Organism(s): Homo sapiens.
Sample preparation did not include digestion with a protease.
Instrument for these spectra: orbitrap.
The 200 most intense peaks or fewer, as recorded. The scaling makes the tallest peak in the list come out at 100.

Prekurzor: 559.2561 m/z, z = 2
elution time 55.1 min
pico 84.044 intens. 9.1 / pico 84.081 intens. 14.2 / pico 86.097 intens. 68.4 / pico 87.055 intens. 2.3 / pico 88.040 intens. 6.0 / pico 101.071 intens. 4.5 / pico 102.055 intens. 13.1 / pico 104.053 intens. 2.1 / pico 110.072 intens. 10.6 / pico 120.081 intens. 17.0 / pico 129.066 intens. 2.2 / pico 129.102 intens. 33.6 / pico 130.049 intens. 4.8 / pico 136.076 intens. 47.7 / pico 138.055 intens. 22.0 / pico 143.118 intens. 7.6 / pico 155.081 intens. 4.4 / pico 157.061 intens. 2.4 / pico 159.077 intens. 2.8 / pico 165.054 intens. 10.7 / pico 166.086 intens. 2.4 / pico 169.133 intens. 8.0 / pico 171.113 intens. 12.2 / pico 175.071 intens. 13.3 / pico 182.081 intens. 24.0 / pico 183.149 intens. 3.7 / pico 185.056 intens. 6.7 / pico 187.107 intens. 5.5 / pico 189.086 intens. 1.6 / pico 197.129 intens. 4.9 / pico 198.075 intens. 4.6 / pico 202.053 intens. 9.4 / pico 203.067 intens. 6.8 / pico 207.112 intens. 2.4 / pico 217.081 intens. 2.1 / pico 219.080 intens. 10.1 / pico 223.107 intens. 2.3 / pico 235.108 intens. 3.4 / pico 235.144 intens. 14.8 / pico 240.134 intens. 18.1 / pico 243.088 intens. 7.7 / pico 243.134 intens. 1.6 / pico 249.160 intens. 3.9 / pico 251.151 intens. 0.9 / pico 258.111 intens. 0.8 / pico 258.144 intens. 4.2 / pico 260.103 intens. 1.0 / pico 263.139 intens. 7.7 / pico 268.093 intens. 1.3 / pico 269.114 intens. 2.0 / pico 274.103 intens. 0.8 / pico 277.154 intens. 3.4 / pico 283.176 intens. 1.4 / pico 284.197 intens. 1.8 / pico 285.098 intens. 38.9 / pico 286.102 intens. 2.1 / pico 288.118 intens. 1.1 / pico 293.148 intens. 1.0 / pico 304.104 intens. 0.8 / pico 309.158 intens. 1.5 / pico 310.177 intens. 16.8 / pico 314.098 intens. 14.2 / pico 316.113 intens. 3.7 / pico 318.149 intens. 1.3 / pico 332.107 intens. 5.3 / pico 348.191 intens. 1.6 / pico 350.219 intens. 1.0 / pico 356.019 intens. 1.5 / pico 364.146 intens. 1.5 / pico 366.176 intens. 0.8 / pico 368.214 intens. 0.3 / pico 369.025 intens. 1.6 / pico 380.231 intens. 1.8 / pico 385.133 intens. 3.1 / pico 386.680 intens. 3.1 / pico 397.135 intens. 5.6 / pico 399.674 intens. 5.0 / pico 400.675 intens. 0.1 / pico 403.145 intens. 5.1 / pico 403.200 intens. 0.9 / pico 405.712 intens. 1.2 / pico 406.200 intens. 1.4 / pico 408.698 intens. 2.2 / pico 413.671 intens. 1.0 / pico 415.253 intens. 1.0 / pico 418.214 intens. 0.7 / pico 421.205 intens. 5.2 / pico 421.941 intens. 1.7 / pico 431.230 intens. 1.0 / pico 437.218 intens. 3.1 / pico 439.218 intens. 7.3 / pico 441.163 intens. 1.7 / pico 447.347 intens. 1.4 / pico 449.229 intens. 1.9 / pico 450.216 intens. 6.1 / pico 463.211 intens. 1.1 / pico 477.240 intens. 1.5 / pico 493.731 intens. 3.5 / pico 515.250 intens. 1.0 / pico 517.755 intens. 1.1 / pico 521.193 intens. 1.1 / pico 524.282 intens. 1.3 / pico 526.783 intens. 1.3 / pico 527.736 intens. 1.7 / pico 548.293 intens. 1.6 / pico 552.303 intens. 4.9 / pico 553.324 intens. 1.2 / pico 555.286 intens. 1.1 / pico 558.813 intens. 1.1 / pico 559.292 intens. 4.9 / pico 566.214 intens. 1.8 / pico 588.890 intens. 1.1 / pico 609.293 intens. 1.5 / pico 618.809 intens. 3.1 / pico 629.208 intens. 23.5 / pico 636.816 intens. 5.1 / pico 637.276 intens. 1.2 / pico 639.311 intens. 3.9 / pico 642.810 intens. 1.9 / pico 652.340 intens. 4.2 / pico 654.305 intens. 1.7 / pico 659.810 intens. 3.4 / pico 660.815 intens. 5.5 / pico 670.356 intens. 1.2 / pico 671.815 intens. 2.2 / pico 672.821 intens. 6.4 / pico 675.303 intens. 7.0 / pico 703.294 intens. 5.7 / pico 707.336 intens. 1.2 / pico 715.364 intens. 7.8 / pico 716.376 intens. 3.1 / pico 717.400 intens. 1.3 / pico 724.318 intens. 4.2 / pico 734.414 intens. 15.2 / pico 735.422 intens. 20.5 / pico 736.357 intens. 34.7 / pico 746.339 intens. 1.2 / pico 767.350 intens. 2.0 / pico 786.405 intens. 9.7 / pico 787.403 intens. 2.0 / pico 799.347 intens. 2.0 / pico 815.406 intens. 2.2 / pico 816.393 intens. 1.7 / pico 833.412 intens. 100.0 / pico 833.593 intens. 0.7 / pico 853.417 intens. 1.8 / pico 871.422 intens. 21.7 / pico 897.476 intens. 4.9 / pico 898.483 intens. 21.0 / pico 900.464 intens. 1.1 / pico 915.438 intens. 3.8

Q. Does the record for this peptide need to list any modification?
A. No.

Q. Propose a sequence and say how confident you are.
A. DSEAYIEKY
Match confidence: firm, 99%

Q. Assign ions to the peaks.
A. 84.044 = E-H2O immonium; 84.081 = K-NH3 immonium; 86.097 = L/I immonium; 88.040 = a1; 102.055 = E immonium; 136.076 = Y immonium; 175.071 = a2; 182.081 = y1; 185.056 = b2-H2O; 203.067 = b2; 288.118 = internal SEA; 293.148 = y2-NH3; 310.177 = y2; 314.098 = b3-H2O; 332.107 = b3; 348.191 = internal AYI; 385.133 = b4-H2O; 403.145 = b4; 406.200 = internal YIE; 421.205 = y3-H2O; 439.218 = y3; 552.303 = y4; 566.214 = b5; 715.364 = y5; 786.405 = y6; 787.403 = y6 iso1; 915.438 = y7